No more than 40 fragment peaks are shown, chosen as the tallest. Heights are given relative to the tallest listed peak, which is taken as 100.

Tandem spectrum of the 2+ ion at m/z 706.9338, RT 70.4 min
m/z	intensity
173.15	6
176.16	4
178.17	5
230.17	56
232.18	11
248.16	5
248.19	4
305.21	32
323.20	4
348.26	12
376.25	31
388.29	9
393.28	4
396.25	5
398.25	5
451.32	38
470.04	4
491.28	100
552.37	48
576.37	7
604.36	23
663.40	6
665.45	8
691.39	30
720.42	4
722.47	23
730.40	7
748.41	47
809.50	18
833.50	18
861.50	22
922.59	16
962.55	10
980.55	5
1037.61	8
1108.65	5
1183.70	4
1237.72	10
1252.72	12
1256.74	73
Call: (tmtpro)-ADLSGITK(tmtpro) [99%]
Modified residues: a TMTpro tag on the N-terminus and a TMTpro tag on K8 | Formula: C50[13C]14H111N11[15N]4O19 | Monoisotopic mass: 1411.8532 Da | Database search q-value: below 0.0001 | Organism: Bos taurus | Observed mass: 1411.853 Da
Ions assigned: whole tag (305.21), a1 (348.26), b1 (376.25), y5-H2O^2+ (396.25), y1 (451.32), b2 (491.28), y2 (552.37), a3 (576.37), b3 (604.36), a4 (663.40), y3 (665.45), b4 (691.39), a5 (720.42), y4 (722.47), b5-H2O (730.40), b5 (748.41), y5 (809.50), a6 (833.50), b6 (861.50), y6 (922.59), b7 (962.55), y7 (1037.61)

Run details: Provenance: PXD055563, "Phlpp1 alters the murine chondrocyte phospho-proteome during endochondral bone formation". The sample was prepared from Mus musculus. The sample: material: chondrocytes; extract: total protein (unenriched); fraction: 09. The sample was digested using trypsin. Instrument for these spectra: Orbitrap Fusion Lumos.